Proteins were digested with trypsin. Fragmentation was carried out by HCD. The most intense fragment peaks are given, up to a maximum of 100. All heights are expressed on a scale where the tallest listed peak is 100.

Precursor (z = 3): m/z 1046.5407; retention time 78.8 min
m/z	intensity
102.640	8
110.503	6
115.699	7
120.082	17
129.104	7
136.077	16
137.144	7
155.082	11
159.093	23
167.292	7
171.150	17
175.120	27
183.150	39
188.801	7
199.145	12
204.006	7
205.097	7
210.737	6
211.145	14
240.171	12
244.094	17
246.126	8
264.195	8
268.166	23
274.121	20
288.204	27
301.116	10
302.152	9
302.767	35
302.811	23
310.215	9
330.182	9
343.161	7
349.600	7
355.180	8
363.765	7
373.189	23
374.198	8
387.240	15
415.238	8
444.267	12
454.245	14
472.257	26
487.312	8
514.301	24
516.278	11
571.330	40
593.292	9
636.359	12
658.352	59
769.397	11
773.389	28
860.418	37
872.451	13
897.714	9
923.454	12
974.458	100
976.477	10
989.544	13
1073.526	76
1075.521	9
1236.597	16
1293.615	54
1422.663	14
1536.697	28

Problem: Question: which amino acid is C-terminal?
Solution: The residue is arginine (R).

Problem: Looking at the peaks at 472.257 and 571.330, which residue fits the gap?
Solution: Between the peaks lies a gap of 99.073, matching valine (V), for which the residue mass is 99.068.

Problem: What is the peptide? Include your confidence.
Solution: VVSWVFSIAVFGPIVNEGYVNSDSGPELR
Confidence: 99%

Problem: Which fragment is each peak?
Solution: 120.082 = Imm-F | 136.077 = Imm-Y | 155.082 = int. GP | 159.093 = Imm-W | 171.150 = a2 | 175.120 = y1 | 183.150 = int. PI-CO | 199.145 = b2 | 205.097 = int. FG | 211.145 = int. PI | 244.094 = int. NE | 246.126 = int. SW-CO | 268.166 = b3-H2O | 274.121 = int. SW | 288.204 = y2 | 301.116 = int. NEG | 302.152 = int. FGP | 310.215 = int. PIV | 343.161 = int. VNE | 355.180 = int. VSW-H2O | 373.189 = int. VSW | 415.238 = int. FGPI | 454.245 = b4-H2O | 472.257 = b4 | 514.301 = y4 | 571.330 = b5 | 658.352 = y6 | 773.389 = y7 | 860.418 = y8 | 923.454 = y17^2 | 974.458 = y9 | 989.544 = b9 | 1073.526 = y10 | 1236.597 = y11 | 1293.615 = y12 | 1422.663 = y13 | 1536.697 = y14

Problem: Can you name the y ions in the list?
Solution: y1, y2, y4, y6, y7, y8, y9, y10, y11, y12, y13, y14 and y17.

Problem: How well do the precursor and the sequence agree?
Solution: m/z calculated: 1046.5363. Resulting error: +4.2 ppm.

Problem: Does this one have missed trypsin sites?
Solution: None.